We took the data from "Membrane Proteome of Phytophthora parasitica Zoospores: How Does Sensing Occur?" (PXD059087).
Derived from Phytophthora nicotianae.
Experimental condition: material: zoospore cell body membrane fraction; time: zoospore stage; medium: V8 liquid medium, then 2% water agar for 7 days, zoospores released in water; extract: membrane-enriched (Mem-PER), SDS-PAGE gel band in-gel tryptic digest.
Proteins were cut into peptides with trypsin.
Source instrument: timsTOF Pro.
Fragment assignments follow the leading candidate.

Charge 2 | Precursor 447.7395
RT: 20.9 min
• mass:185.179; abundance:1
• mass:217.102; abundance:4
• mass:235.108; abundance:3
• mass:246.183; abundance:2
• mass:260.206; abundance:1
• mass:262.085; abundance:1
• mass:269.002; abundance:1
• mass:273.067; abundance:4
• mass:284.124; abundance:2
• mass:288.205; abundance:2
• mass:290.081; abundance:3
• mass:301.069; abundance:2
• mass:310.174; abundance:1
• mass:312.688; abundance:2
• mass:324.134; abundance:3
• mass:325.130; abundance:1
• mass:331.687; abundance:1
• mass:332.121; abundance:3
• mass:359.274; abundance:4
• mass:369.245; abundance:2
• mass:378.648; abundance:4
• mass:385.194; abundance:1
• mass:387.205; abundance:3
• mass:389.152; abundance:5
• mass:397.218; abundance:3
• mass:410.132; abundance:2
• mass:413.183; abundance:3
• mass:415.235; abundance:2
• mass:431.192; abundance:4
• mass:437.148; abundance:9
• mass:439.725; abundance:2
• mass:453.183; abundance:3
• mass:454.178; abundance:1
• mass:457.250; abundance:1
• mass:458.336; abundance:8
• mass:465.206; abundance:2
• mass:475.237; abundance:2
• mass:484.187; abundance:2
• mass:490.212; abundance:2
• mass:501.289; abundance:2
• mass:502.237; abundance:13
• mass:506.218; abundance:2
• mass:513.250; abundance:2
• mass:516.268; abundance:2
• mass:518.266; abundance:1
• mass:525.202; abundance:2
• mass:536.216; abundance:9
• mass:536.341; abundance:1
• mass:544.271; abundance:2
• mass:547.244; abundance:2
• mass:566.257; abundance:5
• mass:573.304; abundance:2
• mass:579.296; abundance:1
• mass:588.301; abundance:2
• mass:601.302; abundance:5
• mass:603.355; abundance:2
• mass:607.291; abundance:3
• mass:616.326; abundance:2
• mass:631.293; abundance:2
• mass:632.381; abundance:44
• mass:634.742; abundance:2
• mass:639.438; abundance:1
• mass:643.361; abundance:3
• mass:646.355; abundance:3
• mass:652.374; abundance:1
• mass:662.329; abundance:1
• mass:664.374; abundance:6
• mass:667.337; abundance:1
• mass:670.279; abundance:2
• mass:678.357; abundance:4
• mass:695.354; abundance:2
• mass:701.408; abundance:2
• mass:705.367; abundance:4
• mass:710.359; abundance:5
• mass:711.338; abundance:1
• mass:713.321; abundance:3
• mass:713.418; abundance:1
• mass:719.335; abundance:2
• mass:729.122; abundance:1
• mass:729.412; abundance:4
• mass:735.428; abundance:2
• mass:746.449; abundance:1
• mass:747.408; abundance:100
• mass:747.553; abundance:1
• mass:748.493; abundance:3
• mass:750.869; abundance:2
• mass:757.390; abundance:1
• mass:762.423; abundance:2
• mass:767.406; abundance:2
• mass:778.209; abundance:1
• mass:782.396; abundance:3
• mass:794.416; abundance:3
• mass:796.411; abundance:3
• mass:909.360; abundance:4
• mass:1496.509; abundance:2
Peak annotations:
246.183  y2+
458.336  y4+
632.381  y5+
747.408  y6+
437.148  b3+
536.216  b4+
631.293  b5-H2O+
235.108  a2+
262.085  internal DC[+71.0371]-CO
290.081  internal DC[+71.0371]
387.205  internal C[+71.0371]VL
389.152  internal DC[+71.0371]V
502.237  internal DC[+71.0371]VL
Candidate: FDC[+71.0371]VLVK 90%
Modifications: propionamide on C3 | Calculated monoisotopic mass: 893.4681 Da | Backbone bonds with an ion: 5 of 6